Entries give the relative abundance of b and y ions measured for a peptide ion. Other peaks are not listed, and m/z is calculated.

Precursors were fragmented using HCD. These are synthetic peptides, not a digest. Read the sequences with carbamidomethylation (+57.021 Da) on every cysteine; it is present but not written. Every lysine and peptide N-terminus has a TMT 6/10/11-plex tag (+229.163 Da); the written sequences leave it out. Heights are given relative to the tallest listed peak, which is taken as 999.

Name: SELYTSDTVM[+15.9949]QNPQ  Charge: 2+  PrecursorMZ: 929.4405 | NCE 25
ion 147.0764: 60 [y1]
ion 244.1292: 999 [y2]
ion 358.1721: 100 [y3]
ion 446.2448: 20 [b2]
ion 486.2307: 20 [y4]
ion 559.3289: 40 [b3]
ion 633.2661: 50 [y5]
ion 722.3922: 50 [b4]
ion 823.4399: 50 [b5]
ion 910.4719: 30 [b6]
ion 1025.4989: 70 [b7]
ion 1126.5465: 60 [b8]
ion 1225.6150: 160 [b9]
ion 1372.6504: 80 [b10]
ion 1500.7090: 60 [b11]
ion 1614.7518: 200 [b12]

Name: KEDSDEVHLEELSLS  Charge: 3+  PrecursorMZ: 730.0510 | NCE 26
ion 110.0706: 167 [imm(H)]
ion 219.1339: 222 [y2]
ion 306.1660: 56 [y3]
ion 416.2525: 389 [b3++]
ion 517.2819: 167 [b5++]
ion 548.2926: 555 [y5]
ion 581.8032: 389 [b6++]
ion 631.3375: 610 [b7++]
ion 699.8669: 999 [b8++]
ion 756.4089: 389 [b9++]
ion 820.9302: 333 [b10++]
ion 885.4515: 389 [b11++]
ion 941.9935: 167 [b12++]
ion 985.5096: 111 [b13++]
ion 1261.6676: 56 [b7]

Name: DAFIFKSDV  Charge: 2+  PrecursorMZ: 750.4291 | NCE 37
ion 345.1971: 729 [b1]
ion 416.2343: 490 [b2]
ion 563.3027: 759 [b3]
ion 578.3342: 30 [y8++]
ion 590.8602: 300 [b6++]
ion 634.3762: 110 [b7++]
ion 676.3867: 539 [b4]
ion 677.4031: 330 [y4]
ion 691.8896: 999 [b8++]
ion 823.4551: 230 [b5]
ion 824.4716: 380 [y5]
ion 937.5556: 140 [y6]
ion 1084.6240: 110 [y7]
ion 1155.6611: 140 [y8]

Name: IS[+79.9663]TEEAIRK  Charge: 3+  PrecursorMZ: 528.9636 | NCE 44
ion 266.6920: 70 [y2++]
ion 323.2341: 90 [y3++]
ion 343.2543: 400 [b1]
ion 358.7527: 879 [y4++]
ion 376.2757: 999 [y1]
ion 423.2740: 649 [y5++]
ion 487.7953: 80 [y6++]
ion 510.2526: 20 [b2]
ion 532.3768: 30 [y2]
ion 538.3191: 180 [y7++]
ion 716.4980: 40 [y4]
ion 740.3429: 60 [b4]
ion 845.5406: 30 [y5]
ion 869.3855: 40 [b5]
ion 940.4226: 20 [b6]
ion 1075.6309: 20 [y7]

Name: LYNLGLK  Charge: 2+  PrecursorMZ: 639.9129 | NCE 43
ion 343.2543: 799 [b1]
ion 376.2757: 999 [y1]
ion 489.3598: 240 [y2]
ion 506.3176: 330 [b2]
ion 546.3813: 440 [y3]
ion 620.3605: 430 [b3]
ion 659.4653: 290 [y4]
ion 733.4446: 160 [b4]
ion 773.5082: 170 [y5]
ion 790.4661: 250 [b5]
ion 936.5716: 240 [y6]

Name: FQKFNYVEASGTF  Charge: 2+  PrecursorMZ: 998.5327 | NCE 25
ion 166.0863: 30 [y1]
ion 267.1339: 50 [y2]
ion 324.1554: 10 [y3]
ion 377.2386: 70 [b1]
ion 411.1874: 30 [y4]
ion 482.2245: 60 [y5]
ion 505.2972: 50 [b2]
ion 611.2672: 70 [y6]
ion 643.8685: 190 [b6++]
ion 693.4027: 390 [b7++]
ion 710.3356: 30 [y7]
ion 757.9240: 749 [b8++]
ion 793.4426: 839 [b9++]
ion 836.9586: 769 [b10++]
ion 862.5551: 50 [b3]
ion 865.4693: 440 [b11++]
ion 915.9932: 999 [b12++]
ion 987.4418: 10 [y9]
ion 1009.6235: 40 [b4]
ion 1123.6664: 50 [b5]
ion 1286.7297: 60 [b6]
ion 1385.7982: 110 [b7]
ion 1491.7681: 10 [y11]
ion 1514.8408: 70 [b8]
ion 1585.8779: 40 [b9]
ion 1619.8267: 20 [y12]

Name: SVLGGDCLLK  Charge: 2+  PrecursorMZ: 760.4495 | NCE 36
ion 317.2022: 779 [b1]
ion 376.2757: 999 [y1]
ion 416.2707: 959 [b2]
ion 489.3598: 460 [y2]
ion 529.3547: 729 [b3]
ion 586.3762: 270 [b4]
ion 602.4438: 190 [y3]
ion 643.3976: 150 [b5]
ion 758.4246: 869 [b6]
ion 762.4745: 849 [y4]
ion 877.5015: 120 [y5]
ion 918.4553: 350 [b7]
ion 934.5229: 240 [y6]
ion 991.5444: 889 [y7]
ion 1031.5393: 410 [b8]
ion 1104.6284: 649 [y8]
ion 1144.6234: 380 [b9]
ion 1203.6969: 240 [y9]

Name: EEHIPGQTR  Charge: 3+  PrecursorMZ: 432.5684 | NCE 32
ion 175.1190: 30 [y1]
ion 279.6534: 160 [y5++]
ion 313.1608: 210 [b3++]
ion 359.2128: 50 [b1]
ion 404.2252: 20 [y3]
ion 461.2467: 150 [y4]
ion 488.2554: 390 [b2]
ion 558.2994: 999 [y5]
ion 625.3143: 679 [b3]
ion 671.3835: 30 [y6]
ion 738.3984: 40 [b4]

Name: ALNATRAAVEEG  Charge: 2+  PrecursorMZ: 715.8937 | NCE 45
ion 205.0819: 50 [y2]
ion 301.2073: 999 [b1]
ion 334.1245: 20 [y3]
ion 414.2914: 480 [b2]
ion 428.7637: 310 [b6++]
ion 433.1929: 20 [y4]
ion 464.2823: 60 [b7++]
ion 499.8009: 110 [b8++]
ion 528.3343: 859 [b3]
ion 549.3351: 30 [b9++]
ion 599.3714: 849 [b4]
ion 613.8564: 70 [b10++]
ion 678.3777: 20 [b11++]
ion 700.4191: 350 [b5]
ion 731.3682: 110 [y7]
ion 832.4159: 80 [y8]
ion 903.4531: 90 [y9]
ion 1017.4960: 120 [y10]
ion 1130.5801: 100 [y11]

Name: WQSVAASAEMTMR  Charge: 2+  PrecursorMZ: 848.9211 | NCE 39
ion 175.1190: 999 [y1]
ion 407.2071: 110 [y3]
ion 416.2495: 609 [b1]
ion 538.2476: 340 [y4]
ion 544.3081: 490 [b2]
ion 631.3401: 519 [b3]
ion 730.4086: 450 [b4]
ion 801.4457: 420 [b5]
ion 825.3593: 110 [y7]
ion 872.4828: 230 [b6]
ion 896.3964: 170 [y8]
ion 959.5148: 140 [b7]
ion 967.4336: 420 [y9]
ion 1030.5519: 170 [b8]
ion 1066.5020: 180 [y10]
ion 1153.5341: 430 [y11]
ion 1159.5945: 240 [b9]
ion 1281.5925: 440 [y12]
ion 1290.6350: 130 [b10]

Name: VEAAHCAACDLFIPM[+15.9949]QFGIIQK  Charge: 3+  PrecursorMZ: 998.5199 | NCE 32
ion 329.2386: 20 [b1]
ion 369.2108: 30 [b5++]
ion 376.2757: 210 [y1]
ion 449.2261: 80 [b6++]
ion 458.2812: 20 [b2]
ion 484.7447: 120 [b7++]
ion 504.3343: 160 [y2]
ion 520.2632: 120 [b8++]
ion 529.3184: 10 [b3]
ion 605.3468: 20 [y8++]
ion 617.4184: 180 [y3]
ion 653.8732: 220 [y9++]
ion 657.7921: 999 [b10++]
ion 710.4152: 30 [y10++]
ion 714.3341: 669 [b11++]
ion 730.5024: 30 [y4]
ion 737.4144: 70 [b5]
ion 787.5239: 180 [y5]
ion 787.8683: 360 [b12++]
ion 844.4103: 40 [b13++]
ion 892.9367: 10 [b14++]
ion 897.4450: 40 [b6]
ion 934.5923: 100 [y6]
ion 968.4821: 50 [b7]
ion 1039.5193: 60 [b8]
ion 1062.6509: 70 [y7]
ion 1306.7390: 320 [y9]
ion 1314.5768: 50 [b10]
ion 1419.8231: 50 [y10]
ion 1427.6609: 50 [b11]
ion 1566.8915: 10 [y11]
ion 1574.7292: 90 [b12]
ion 1687.8134: 90 [b13]

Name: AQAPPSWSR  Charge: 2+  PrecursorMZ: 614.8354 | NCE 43
ion 175.1190: 450 [y1]
ion 262.1510: 70 [y2]
ion 301.2073: 430 [b1]
ion 365.1876: 20 [y6++]
ion 429.2659: 849 [b2]
ion 448.2303: 40 [y3]
ion 500.3030: 999 [b3]
ion 535.2623: 40 [y4]
ion 597.3558: 70 [b4]
ion 632.3151: 90 [y5]
ion 729.3679: 420 [y6]
ion 781.4406: 160 [b6]
ion 800.4050: 150 [y7]
ion 928.4636: 100 [y8]

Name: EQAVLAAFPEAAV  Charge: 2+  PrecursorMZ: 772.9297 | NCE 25
ion 189.1234: 10 [y2]
ion 260.1605: 20 [y3]
ion 486.2558: 559 [y5]
ion 558.3085: 10 [b3]
ion 633.3243: 120 [y6]
ion 657.3769: 90 [b4]
ion 704.3614: 10 [y7]
ion 770.4610: 100 [b5]
ion 841.4981: 170 [b6]
ion 912.5352: 559 [b7]
ion 1059.6036: 999 [b8]
ion 1285.6990: 20 [b10]

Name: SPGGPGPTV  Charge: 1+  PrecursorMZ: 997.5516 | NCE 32
ion 316.1867: 150 [y3]
ion 317.2022: 470 [b1]
ion 373.2082: 50 [y4]
ion 414.2550: 20 [b2]
ion 470.2609: 440 [y5]
ion 471.2765: 200 [b3]
ion 527.2824: 230 [y6]
ion 528.2979: 490 [b4]
ion 584.3038: 50 [y7]
ion 625.3507: 40 [b5]
ion 681.3566: 999 [y8]
ion 682.3721: 210 [b6]
ion 779.4249: 10 [b7]
ion 880.4726: 80 [b8]